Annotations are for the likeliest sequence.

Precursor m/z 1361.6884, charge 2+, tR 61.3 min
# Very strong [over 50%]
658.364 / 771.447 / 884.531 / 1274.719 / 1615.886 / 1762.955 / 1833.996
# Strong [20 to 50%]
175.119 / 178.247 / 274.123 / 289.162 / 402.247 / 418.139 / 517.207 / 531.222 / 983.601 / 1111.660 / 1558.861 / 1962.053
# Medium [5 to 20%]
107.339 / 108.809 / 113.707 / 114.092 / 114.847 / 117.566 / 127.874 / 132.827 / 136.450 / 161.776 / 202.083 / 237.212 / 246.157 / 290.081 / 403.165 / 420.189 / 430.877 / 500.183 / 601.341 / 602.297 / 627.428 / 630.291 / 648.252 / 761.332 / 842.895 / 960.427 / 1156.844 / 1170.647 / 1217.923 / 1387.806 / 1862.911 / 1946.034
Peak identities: 175.12 = y1; 274.12 = b2; 289.16 = y2; 290.08 = internal C(cam)E; 402.25 = y3; 403.17 = b3; 418.14 = internal C(cam)EQ; 517.21 = internal C(cam)EQV; 531.22 = b4; 601.34 = y6; 602.30 = a5; 630.29 = b5; 658.36 = y7; 761.33 = b6; 771.45 = y8; 884.53 = y9; 960.43 = b8; 983.60 = y10; 1111.66 = y11; 1274.72 = y12; 1387.81 = y13; 1558.86 = y15; 1615.89 = y16; 1762.96 = y17; 1834.00 = y18; 1962.05 = y19
First choice: IC(cam)EQVMQAFGGNIYQVIIGGAALNR (0.99)
Precursor error: -4.0 ppm
Bond coverage: 20 of 24
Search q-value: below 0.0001
Observed mass: 2721.362 Da

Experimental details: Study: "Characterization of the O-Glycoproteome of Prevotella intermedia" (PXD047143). Organism(s): Prevotella intermedia ATCC 25611 = DSM 20706. Conditions of this sample: strain: ATCC 25611. Digestion of the proteins employed trypsin. Measured on Orbitrap Fusion Lumos.